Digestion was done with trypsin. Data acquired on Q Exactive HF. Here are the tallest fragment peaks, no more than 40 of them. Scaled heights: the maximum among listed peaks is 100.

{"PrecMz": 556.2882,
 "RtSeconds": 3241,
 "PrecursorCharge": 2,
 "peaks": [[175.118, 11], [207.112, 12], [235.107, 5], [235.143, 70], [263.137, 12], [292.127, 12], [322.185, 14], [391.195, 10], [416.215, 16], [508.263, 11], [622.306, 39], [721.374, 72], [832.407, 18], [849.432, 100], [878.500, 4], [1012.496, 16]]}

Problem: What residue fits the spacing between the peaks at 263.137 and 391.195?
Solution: A gap of 128.058 fits glutamine (Q), residue mass 128.059.

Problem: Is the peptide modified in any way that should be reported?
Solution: No, none to report.

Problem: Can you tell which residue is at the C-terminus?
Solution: That is arginine (R).

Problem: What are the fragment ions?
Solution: y1 = 175.12; y2 = 322.19; y3 = 508.26; y4 = 622.31; y5 = 721.37; y6 = 849.43; y7 = 1012.50; b2 = 263.14; b3 = 391.20; y6-NH3 = 832.41; a2 = 235.14; YQ internal = 292.13

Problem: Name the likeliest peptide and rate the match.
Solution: VYQVNWFR [confident, 99%]

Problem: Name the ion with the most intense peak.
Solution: m/z 849.432 is due to y6, that is, the last 6 residues (QVNWFR), charge 1+.

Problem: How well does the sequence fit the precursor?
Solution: Referenced to the computed m/z of 556.2878, the error is +0.7 ppm.

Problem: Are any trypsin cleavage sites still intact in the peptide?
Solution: The peptide contains none.